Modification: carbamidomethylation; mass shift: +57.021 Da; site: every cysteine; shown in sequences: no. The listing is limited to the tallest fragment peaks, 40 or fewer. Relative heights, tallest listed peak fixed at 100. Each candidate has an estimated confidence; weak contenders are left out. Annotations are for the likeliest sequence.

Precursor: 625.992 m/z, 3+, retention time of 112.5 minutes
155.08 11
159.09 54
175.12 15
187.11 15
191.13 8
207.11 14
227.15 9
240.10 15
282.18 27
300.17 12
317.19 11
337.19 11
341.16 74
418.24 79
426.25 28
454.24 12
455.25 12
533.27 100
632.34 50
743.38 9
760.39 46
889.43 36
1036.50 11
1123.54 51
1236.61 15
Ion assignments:
y1: 175.12
y3: 317.19
y4: 418.24
y5: 533.27
y6: 632.34
y7: 760.39
y8: 889.43
y9: 1036.50
y10: 1123.54
y11: 1236.61
b2: 187.11
y3-NH3: 300.17
b3-H2O: 282.18
internal PG: 155.08
internal PGW: 341.16
internal IPGW: 454.24
immonium W: 159.09
Proposed sequence: VSIPGWISFEQVDTAAR
Match probability: 0.99
PTMs: none
Theoretical neutral mass: 1874.9527 Da
Explained intensity: 85%
Bond coverage: 11 of 16
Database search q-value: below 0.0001
Precursor neutral mass: 1874.954 Da
Order not fixed by the main ion series: V1-S2, I3-W6

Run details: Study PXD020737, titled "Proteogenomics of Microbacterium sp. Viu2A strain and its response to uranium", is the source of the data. The sample under study is from Microbacterium sp. Recorded for this sample: strain: Viu2A. Digestion protease: trypsin. The mass spectrometer used for acquisition was Q Exactive HF.